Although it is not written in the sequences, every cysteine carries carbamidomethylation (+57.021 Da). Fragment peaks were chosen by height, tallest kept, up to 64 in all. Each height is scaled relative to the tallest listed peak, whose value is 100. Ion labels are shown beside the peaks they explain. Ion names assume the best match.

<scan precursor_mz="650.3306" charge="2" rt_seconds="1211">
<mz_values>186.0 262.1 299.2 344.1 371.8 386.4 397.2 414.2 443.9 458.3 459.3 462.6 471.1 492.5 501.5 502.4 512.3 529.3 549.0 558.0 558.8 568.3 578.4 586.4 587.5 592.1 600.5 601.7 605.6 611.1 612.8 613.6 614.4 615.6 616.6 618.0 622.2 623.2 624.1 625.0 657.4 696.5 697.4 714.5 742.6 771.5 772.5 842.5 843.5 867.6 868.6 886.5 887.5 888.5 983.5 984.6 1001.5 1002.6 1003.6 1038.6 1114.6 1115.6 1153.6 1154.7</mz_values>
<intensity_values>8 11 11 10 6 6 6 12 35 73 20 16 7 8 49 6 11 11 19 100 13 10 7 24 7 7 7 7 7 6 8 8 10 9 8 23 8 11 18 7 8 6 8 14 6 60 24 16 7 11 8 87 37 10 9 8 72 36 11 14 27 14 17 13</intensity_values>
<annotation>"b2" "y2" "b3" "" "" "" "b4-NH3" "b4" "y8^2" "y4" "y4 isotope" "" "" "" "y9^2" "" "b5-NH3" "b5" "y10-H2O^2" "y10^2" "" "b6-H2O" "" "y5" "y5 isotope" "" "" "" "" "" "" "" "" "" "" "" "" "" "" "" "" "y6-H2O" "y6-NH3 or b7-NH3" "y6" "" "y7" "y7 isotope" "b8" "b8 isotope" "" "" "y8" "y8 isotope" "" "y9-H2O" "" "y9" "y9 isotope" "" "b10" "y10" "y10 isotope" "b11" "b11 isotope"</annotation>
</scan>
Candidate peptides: {"GQLN[Deamidated]DGQKPVDK": "99%"}
Mods: deamidation on N4 | Molecular formula: C54H90N16O21 | Monoisotopic mass: 1298.6466 Da | Precursor error: +0.0 ppm | Backbone bonds with an ion: 9 of 11 | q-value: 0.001 | From protein: Protein EMP47 (EMP47, P43555) | Protein positions: 157-168 | Organism: Saccharomyces cerevisiae | Neutral mass: 1298.647 Da

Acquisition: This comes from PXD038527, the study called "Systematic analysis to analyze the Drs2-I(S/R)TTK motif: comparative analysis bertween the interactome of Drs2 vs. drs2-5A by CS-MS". In terms of species, the sample is from Saccharomyces cerevisiae. Recorded for this sample: material: cells; treatment: DSSO crosslinking 2.5 mM; extract: GFP-Trap pull-down. Digest: trypsin. Acquisition details: instrument LTQ Orbitrap Velos, fragmentation CID. Fragment masses are of low resolution, good to about 0.5 m/z.